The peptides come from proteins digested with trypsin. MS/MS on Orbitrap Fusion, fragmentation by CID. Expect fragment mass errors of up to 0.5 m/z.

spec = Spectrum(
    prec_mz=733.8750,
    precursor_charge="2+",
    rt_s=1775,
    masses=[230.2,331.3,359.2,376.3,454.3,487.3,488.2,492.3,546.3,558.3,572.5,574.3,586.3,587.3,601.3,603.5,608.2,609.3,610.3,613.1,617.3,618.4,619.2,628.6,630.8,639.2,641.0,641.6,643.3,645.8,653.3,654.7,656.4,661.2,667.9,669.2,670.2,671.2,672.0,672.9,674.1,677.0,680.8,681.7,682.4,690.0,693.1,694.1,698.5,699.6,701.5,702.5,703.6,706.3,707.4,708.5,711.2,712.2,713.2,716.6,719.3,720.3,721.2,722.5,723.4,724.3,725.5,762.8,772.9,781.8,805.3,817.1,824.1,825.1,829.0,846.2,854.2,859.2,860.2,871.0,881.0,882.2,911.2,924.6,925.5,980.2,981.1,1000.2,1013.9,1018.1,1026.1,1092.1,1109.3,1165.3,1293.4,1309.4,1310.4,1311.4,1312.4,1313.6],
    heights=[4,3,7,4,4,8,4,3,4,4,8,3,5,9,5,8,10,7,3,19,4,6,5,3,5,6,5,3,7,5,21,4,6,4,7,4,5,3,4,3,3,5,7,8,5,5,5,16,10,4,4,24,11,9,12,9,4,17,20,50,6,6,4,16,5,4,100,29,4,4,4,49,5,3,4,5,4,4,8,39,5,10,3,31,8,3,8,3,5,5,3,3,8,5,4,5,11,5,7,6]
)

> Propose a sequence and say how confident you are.
[TMT6plex]-EQVGSEGTFQR
Conf.: fairly confident, 90%

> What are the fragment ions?
* 331.3 = a1+
* 359.2 = b1+
* 487.3 = b2+
* 558.3 = a3+
* 586.3 = b3+
* 608.2 = y5+
* 643.3 = b4+
* 702.5 = a5+
* 712.2 = b5-H2O+
* 713.2 = b5-NH3+
* 719.3 = y6-H2O+
* 720.3 = y6-NH3+
* 721.2 = y6-NH3+ isotope